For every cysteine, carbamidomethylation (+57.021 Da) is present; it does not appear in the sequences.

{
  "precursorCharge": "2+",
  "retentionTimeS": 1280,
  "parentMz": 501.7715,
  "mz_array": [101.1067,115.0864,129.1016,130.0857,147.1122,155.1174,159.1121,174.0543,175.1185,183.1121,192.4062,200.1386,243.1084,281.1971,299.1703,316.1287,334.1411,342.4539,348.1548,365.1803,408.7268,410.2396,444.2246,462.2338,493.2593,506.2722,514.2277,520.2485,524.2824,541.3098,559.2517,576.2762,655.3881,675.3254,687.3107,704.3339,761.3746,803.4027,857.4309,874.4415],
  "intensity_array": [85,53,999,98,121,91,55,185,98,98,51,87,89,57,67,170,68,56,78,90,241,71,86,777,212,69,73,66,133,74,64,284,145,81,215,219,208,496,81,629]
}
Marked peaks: 101.11 = a1; 129.10 = y1-H2O; 130.09 = y1-NH3; 147.11 = y1; 183.11 = b2-NH3; 200.14 = b2; 243.11 = internal QN; 281.20 = b3-H2O; 299.17 = internal AVQ; 316.13 = internal PW(diox); 348.15 = y2-NH3; 365.18 = y2; 410.24 = b4-NH3; 444.22 = y3-H2O; 462.23 = y3; 493.26 = precursor-NH3++; 524.28 = b5-NH3; 541.31 = b5; 559.25 = y4-NH3; 576.28 = y4; 687.31 = y5-NH3; 704.33 = y5; 803.40 = y6; 874.44 = y7
Likeliest peptide: KAVQNPW(diox)K
Estimated probability: 90%
Mods: dioxidation on W7 | Elemental formula: C45H71N13O13 | Calculated monoisotopic mass: 1001.5294 Da | Explained intensity: 77% | Bond coverage: 7 of 7 | Protein: Cytochrome-c oxidase (Fjoh_1641, A5FJE4) | Location: 537-544 | Neutral mass: 1001.528 Da | Order not fixed by the main ion series: none

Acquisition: This one is from Flavobacterium johnsoniae UW101. Experimental condition: strain: UW101; extract: SDS-PAGE gel bands, trypsin digest. The peptides result from digestion with trypsin. Instrument of acquisition: Orbitrap Fusion Lumos.